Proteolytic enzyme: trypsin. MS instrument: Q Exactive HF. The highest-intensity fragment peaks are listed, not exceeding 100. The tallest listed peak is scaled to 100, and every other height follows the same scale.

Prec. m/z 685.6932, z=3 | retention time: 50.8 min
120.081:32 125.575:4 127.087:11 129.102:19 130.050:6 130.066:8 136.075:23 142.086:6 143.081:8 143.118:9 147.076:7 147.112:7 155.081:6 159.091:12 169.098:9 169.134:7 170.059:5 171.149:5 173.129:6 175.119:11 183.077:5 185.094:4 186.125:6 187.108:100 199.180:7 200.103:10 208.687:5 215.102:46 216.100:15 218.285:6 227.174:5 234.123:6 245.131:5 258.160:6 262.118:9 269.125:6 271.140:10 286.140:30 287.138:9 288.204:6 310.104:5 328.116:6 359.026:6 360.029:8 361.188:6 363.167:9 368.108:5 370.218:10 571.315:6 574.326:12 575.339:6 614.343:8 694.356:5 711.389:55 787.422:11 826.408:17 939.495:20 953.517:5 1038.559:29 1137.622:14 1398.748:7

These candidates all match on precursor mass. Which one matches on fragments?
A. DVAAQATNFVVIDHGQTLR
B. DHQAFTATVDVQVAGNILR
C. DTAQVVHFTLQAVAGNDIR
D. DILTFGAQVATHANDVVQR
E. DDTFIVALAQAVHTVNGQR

A.

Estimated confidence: confident
Fragment ions:
mz,ion
120.081,imm. F
143.081,internal-AA
175.119,y1
186.125,y3-H2O 2+
187.108,a2
200.103,internal-AQ
215.102,b2
234.123,internal-NF-CO
262.118,internal-NF
271.140,internal-AAQ
286.140,b3
288.204,y2
361.188,internal-NFV
363.167,internal-TNF
574.326,y5
694.356,y6-NH3
711.389,y6
826.408,y7
939.495,y8
1038.559,y9
1137.622,y10
1398.748,y12